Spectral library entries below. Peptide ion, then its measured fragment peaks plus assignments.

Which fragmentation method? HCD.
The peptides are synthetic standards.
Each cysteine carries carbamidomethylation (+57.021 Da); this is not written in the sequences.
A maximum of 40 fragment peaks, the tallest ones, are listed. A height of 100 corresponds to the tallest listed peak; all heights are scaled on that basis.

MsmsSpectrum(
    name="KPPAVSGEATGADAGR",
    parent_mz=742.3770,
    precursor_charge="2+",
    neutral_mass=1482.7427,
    peakList={110.071: 6, 129.102: 20, 141.102: (8, "PA-28 internal"), 165.138: 10, 169.097: (15, "PA internal"), 175.119: (7, "y1"), 181.133: 4, 195.113: (4, "PP internal"), 208.143: (7, "b2-18"), 209.127: (4, "b2-17"), 226.154: (11, "b2"), 234.135: 14, 235.117: 6, 252.133: 4, 266.148: (10, "PPA internal"), 268.164: (6, "PAV internal"), 270.143: 5, 303.177: (40, "y3"), 305.198: (5, "b3-18"), 313.149: 4, 337.220: 6, 341.179: 5, 365.217: (12, "PPAV internal"), 430.232: 16, 546.264: (5, "y6"), 629.806: (17, "y14^2"), 647.305: (5, "y7"), 678.329: (100, "y15^2"), 718.352: (15, "y8"), 733.368: (5, "precursor-18^2"), 847.386: (7, "y9"), 904.404: (20, "y10"), 949.304: 4, 991.442: (40, "y11"), 1053.480: 8, 1090.507: (19, "y12"), 1161.545: (20, "y13"), 1240.597: (5, "y14-18"), 1258.601: (73, "y14"), 1355.655: (5, "y15")}
)
Reliability: 99%

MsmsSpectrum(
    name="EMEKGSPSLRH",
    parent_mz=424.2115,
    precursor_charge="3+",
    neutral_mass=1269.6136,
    peakList={156.077: (2, "y1"), 167.081: 1, 224.107: 1, 233.094: (2, "a2"), 305.177: (8, "y5^2"), 308.153: 2, 308.641: 1, 345.857: 1, 377.208: (1, "y7^2"), 412.204: 14, 418.208: (100, "precursor-18^3"), 441.250: (2, "y8^2"), 441.826: 1, 447.213: 2, 496.767: (2, "y9-18^2"), 505.774: (4, "y9^2"), 512.295: (4, "y4"), 549.275: (4, "b10-18^2"), 558.279: (1, "b10^2"), 571.292: (2, "y10^2"), 609.344: (3, "y5"), 626.266: 1, 644.270: (5, "b6-18"), 662.282: (1, "b6")}
)
Reliability: 99%

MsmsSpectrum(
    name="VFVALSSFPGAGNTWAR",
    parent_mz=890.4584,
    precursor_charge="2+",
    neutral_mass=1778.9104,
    peakList={120.080: (12, "imm. F"), 175.118: (13, "y1"), 200.376: 6, 219.148: (12, "a2"), 246.155: (6, "y2"), 247.143: (34, "b2"), 281.150: 6, 284.196: (11, "VAL internal"), 318.181: (12, "FVA internal"), 336.189: 6, 346.211: (16, "b3"), 363.803: 6, 417.255: (12, "b4"), 431.264: (11, "FVAL internal"), 463.230: 6, 512.311: 6, 530.331: (6, "b5"), 704.342: (8, "y6"), 755.294: 25, 759.469: 6, 819.868: 6, 912.432: (7, "y9-17"), 929.459: (100, "y9"), 963.227: 7, 1051.569: 9, 1076.525: (22, "y10"), 1143.777: 6, 1161.873: 6, 1163.552: (27, "y11"), 1179.584: 6, 1180.616: 9, 1250.590: (48, "y12"), 1251.617: 10, 1293.655: 8, 1335.269: 6, 1363.679: (12, "y13"), 1434.723: (11, "y14"), 1533.770: (9, "y15"), 1720.828: 6, 1773.832: 6}
)
Reliability: 99%

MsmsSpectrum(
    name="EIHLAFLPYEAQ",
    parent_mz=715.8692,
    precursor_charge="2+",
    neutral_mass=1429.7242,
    peakList={130.050: (12, "y1-17"), 147.077: (75, "y1"), 200.103: (2, "y2-18"), 201.087: (9, "y2-17"), 218.114: (73, "y2"), 261.124: (3, "PY internal"), 329.146: (9, "y3-18"), 347.156: (13, "y3"), 380.193: (3, "b3"), 390.166: (19, "PYE internal"), 461.203: (12, "PYEA internal"), 461.266: (9, "b8^2"), 493.277: (6, "b4"), 510.219: (4, "y4"), 542.796: (5, "b9^2"), 564.315: (11, "b5"), 586.294: (7, "y10-17^2"), 589.262: (6, "y5-18"), 590.250: (4, "y5-17"), 593.318: 4, 598.310: (3, "b10-18^2"), 607.269: (91, "y5"), 607.818: 24, 628.839: 4, 633.830: (2, "b11-18^2"), 642.835: (26, "b11^2"), 693.370: (5, "b6-18"), 706.866: (4, "precursor-18^2"), 707.362: (7, "precursor-17^2"), 711.383: (31, "b6"), 720.356: (12, "y6"), 796.473: (6, "a7"), 806.457: (9, "b7-18"), 824.467: (100, "b7"), 921.520: (4, "b8"), 1084.584: (15, "b9"), 1195.615: (3, "b10-18"), 1213.626: (38, "b10"), 1266.653: (3, "b11-18"), 1284.665: (38, "b11")}
)
Reliability: 99%

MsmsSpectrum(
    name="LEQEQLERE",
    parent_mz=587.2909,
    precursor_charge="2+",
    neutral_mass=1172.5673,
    peakList={101.071: (7, "imm. Q"), 129.102: 12, 179.048: 15, 215.139: (43, "a2"), 216.134: 14, 243.134: (67, "b2"), 258.108: (14, "EQ internal"), 267.109: 8, 304.161: (28, "y2"), 339.079: 19, 369.140: 10, 371.193: (28, "b3"), 433.204: (39, "y3"), 457.222: (42, "y7-18^2"), 466.227: (66, "y7^2"), 500.236: (14, "b4"), 511.694: 13, 513.765: (22, "b8^2"), 520.678: 8, 530.751: (8, "y8^2"), 533.688: 9, 534.187: 10, 546.289: (42, "y4"), 555.698: 10, 569.284: 14, 577.790: 10, 578.285: (29, "precursor-18^2"), 578.782: (37, "precursor-17^2"), 628.295: (10, "b5"), 674.347: (41, "y5"), 741.377: (10, "b6"), 803.389: (61, "y6"), 836.395: 14, 906.479: 12, 914.422: (16, "y7-17"), 931.448: (100, "y7"), 959.344: 19, 996.427: 13, 1035.517: 11, 1060.492: (17, "y8")}
)
Reliability: 99%